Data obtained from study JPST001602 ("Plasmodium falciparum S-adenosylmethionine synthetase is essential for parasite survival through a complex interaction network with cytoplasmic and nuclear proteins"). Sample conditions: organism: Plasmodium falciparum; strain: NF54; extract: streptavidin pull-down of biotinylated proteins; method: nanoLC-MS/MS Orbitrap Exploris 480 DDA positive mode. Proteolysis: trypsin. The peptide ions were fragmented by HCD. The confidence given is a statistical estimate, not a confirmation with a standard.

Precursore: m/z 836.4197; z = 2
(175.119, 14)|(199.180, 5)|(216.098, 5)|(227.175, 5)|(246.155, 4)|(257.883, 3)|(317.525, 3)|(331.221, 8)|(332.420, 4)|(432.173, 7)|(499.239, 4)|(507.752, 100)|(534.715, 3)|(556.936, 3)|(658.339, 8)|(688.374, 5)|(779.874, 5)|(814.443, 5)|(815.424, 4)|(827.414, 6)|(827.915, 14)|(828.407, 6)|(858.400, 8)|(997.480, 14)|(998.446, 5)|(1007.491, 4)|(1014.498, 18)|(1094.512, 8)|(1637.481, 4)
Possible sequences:
1. ILTNTDPNDEVERR (0.90)
Formula: C68H114N22O27; Theoretical neutral mass: 1670.8224 Da; Precursor mass error: +1.5 ppm; Matched intensity: 77%; Bonds covered: 6 of 13; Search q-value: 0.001; Measured neutral mass: 1670.825 Da
Annotation: 507.752 y8^2, 1014.498 y8, 175.119 y1, 827.915 prec-17^2, 997.480 y8-17, 658.339 b6, 331.221 y2, 432.173 internal TNTD, 827.414 prec-18^2, 688.374 y5, 227.175 b2, 779.874 y13^2, 216.098 internal TN, 199.180 a2, 499.239 y8-17^2